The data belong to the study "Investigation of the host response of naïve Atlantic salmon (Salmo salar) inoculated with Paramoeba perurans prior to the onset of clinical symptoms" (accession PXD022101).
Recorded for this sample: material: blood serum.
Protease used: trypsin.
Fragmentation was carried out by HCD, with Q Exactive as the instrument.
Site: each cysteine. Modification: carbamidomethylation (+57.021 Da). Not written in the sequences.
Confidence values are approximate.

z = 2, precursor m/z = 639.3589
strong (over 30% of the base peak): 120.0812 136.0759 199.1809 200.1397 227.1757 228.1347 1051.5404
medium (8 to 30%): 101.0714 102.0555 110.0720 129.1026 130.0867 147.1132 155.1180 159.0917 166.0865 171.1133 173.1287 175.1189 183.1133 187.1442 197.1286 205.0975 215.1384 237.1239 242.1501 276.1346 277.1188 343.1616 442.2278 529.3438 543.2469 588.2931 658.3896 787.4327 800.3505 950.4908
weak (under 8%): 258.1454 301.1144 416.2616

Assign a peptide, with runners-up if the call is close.
ILTYEELLQR
Conf.: 99%

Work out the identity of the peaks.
[(101.0714, "imm. Q"), (102.0555, "imm. E"), (136.0759, "imm. Y"), (175.1189, "y1"), (199.1809, "a2"), (227.1757, "b2"), (416.2616, "y3"), (529.3438, "y4"), (658.3896, "y5"), (787.4327, "y6"), (950.4908, "y7"), (1051.5404, "y8")]

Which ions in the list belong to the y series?
y1, y3, y4, y5, y6, y7 and y8.

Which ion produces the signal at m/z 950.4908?
That's y7 at m/z 950.4908, in other words the last 7 residues (YEELLQR), charge 1+.

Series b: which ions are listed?
b2.